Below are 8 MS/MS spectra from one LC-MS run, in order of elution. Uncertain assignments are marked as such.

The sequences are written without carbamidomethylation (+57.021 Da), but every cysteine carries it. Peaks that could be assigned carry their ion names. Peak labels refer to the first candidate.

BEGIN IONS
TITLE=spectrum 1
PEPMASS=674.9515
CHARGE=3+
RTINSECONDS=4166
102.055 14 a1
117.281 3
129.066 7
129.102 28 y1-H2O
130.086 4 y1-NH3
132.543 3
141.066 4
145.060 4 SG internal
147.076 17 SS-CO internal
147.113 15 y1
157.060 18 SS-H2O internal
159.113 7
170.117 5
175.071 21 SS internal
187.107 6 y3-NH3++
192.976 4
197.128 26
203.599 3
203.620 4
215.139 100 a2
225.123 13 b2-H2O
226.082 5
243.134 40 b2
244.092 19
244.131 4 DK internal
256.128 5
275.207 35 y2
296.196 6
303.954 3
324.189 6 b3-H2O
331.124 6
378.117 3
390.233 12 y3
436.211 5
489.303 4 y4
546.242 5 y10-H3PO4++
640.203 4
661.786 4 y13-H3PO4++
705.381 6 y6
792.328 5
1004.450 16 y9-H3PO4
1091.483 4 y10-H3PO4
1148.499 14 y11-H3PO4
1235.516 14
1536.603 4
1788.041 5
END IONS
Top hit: ELVSSSSSGSDS[Phospho]DSEVDKK, about even; ELVSSSSSGS[Phospho]DSDSEVDKK, about even
Positional isomers that this scan does not fully resolve.

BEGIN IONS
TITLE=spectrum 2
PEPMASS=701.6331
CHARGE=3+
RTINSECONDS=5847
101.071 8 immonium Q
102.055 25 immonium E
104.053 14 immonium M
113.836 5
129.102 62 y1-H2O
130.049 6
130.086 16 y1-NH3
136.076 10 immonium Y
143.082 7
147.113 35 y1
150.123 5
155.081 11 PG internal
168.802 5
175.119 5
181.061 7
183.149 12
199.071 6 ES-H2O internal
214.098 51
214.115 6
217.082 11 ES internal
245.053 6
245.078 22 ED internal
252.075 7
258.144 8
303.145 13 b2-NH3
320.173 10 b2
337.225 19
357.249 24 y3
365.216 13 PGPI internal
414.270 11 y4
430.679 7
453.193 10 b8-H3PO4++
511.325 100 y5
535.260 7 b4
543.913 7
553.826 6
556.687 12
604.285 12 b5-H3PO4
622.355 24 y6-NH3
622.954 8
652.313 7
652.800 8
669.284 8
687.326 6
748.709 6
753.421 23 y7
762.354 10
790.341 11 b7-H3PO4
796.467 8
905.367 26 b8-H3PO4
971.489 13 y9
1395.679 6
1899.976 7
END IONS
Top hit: YRSQS[Phospho]GEDESMNQPGPIK, highly likely; YRS[Phospho]QSGEDESMNQPGPIK, less likely
Positional isomers that this scan does not fully resolve.

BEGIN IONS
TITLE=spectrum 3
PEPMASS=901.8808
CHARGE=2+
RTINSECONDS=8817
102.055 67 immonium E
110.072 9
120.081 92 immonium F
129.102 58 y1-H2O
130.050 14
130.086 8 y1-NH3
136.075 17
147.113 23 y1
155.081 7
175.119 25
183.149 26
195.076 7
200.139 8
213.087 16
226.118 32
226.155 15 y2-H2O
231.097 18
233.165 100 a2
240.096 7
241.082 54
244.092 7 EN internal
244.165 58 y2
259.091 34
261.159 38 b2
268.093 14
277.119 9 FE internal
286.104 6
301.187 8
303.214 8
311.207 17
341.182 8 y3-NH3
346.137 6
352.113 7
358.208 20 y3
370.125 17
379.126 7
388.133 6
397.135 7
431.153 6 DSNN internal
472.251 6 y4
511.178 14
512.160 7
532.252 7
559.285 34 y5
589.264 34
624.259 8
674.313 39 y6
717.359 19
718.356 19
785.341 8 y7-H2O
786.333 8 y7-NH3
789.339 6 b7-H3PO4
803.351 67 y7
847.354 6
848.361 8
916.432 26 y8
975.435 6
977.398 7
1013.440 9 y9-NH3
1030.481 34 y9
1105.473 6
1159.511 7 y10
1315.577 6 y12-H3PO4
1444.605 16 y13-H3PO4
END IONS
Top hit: LFES[Phospho]SENIEDSNNPK, about even; LFESS[Phospho]ENIEDSNNPK, about even
Positional isomers that this scan does not fully resolve.

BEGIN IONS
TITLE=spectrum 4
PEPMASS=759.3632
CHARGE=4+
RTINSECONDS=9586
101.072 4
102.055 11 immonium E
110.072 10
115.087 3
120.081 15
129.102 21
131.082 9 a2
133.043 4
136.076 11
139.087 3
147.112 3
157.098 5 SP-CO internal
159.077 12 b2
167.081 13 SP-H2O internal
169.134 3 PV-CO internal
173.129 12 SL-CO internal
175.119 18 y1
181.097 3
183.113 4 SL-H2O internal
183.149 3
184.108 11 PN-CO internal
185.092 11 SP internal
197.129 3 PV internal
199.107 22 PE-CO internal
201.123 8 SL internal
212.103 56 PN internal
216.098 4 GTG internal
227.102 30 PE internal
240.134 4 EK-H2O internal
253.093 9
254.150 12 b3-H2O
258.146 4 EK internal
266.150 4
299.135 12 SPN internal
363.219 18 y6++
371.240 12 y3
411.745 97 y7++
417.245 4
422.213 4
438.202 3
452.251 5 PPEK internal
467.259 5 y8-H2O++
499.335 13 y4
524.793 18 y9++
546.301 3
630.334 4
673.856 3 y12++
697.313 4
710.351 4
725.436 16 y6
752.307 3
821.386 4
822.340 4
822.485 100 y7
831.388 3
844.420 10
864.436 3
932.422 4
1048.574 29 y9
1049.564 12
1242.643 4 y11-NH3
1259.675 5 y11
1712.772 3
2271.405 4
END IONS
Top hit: ASLGTGTAS[Phospho]PRTS[Phospho]LEVSPNPEPPEKPVR, less likely; ASLGT[Phospho]GTAS[Phospho]PRTSLEVSPNPEPPEKPVR, less likely; ASLGTGT[Phospho]AS[Phospho]PRTSLEVSPNPEPPEKPVR, less likely; ASLGTGTAS[Phospho]PRT[Phospho]SLEVSPNPEPPEKPVR, less likely
Positional isomers that this scan does not fully resolve.

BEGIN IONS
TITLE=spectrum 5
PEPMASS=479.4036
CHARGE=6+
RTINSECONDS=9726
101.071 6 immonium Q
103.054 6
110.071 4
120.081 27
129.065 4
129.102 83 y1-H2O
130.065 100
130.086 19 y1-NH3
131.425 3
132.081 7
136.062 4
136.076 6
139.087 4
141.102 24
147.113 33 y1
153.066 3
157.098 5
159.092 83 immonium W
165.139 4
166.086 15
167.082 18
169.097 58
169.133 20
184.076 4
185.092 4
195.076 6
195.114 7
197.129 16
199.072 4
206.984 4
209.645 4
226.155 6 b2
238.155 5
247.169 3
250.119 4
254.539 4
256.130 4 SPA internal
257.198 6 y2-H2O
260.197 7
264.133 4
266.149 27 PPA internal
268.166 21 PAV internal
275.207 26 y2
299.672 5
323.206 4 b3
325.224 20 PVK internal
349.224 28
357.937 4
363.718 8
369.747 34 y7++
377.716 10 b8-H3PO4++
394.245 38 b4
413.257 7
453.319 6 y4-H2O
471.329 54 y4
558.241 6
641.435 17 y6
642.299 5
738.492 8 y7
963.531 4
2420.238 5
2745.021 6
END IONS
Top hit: KPPAPPS[Phospho]PVQSQS[Phospho]PSTNWSPAVPVKK, about even; KPPAPPS[Phospho]PVQSQSPS[Phospho]TNWSPAVPVKK, less likely; KPPAPPS[Phospho]PVQS[Phospho]QSPSTNWSPAVPVKK, less likely; KPPAPPS[Phospho]PVQSQSPST[Phospho]NWSPAVPVKK, less likely
Positional isomers that this scan does not fully resolve.

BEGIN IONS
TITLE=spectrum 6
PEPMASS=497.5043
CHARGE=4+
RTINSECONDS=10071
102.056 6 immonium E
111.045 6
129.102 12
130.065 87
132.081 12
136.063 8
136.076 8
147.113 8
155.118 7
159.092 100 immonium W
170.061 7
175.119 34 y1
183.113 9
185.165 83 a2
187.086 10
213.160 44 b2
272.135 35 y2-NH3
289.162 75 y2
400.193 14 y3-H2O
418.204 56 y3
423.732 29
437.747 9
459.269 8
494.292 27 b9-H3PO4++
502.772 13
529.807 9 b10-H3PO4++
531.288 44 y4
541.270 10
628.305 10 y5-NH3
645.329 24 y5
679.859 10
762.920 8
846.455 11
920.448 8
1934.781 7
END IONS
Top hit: LVLIRHGES[Phospho]AWNLENR, almost certain

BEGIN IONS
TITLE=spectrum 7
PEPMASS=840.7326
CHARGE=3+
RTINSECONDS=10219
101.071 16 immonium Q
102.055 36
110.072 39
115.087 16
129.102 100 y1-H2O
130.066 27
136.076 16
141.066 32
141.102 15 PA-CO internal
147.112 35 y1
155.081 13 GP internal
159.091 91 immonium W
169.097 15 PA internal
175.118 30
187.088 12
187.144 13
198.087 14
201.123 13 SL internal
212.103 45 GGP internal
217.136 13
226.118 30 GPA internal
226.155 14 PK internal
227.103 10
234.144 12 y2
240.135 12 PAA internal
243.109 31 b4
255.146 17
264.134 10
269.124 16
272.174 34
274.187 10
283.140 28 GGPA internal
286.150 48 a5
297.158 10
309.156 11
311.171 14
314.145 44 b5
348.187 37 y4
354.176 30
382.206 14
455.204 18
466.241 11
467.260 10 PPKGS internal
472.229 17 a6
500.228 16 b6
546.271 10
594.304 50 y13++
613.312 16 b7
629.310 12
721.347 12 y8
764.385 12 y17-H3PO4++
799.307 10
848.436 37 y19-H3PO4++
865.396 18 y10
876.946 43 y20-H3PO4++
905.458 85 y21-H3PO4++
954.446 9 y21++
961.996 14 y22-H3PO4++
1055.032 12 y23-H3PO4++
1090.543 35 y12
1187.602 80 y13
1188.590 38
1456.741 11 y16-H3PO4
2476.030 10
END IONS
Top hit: GGAGAWLGGPAASLS[Phospho]PPKGSSASQGGSK, more likely than not; GGAGAWLGGPAAS[Phospho]LSPPKGSSASQGGSK, less likely
Positional isomers that this scan does not fully resolve.

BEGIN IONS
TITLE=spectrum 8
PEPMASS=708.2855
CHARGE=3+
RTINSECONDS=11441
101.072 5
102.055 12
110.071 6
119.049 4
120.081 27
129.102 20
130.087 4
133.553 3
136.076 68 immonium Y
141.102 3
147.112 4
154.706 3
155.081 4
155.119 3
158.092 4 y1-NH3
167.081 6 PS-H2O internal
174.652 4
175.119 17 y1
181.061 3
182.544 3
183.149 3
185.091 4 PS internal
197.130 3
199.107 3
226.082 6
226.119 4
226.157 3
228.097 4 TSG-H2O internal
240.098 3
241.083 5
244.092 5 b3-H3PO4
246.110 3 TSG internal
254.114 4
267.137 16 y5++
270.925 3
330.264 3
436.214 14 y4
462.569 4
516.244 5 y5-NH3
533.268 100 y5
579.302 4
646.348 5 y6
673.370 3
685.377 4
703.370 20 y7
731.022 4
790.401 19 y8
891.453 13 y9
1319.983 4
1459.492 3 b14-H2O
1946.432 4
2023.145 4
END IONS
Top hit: SS[Phospho]SMSS[Phospho]LTGAYTSGIPSSSR, less likely; S[Phospho]SSMSS[Phospho]LTGAYTSGIPSSSR, less likely; SSS[Phospho]MSS[Phospho]LTGAYTSGIPSSSR, less likely; SS[Phospho]SMSSLT[Phospho]GAYTSGIPSSSR, less likely
Positional isomers that this scan does not fully resolve.

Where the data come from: This sample is of Homo sapiens origin. Recorded for this sample: health: multiple myeloma; strain: MM.1S; extract: phosphopeptide enrichment (Fe3+-IMAC). The protease here was trypsin. The instrument was Q Exactive Plus, and the fragmentation method was HCD.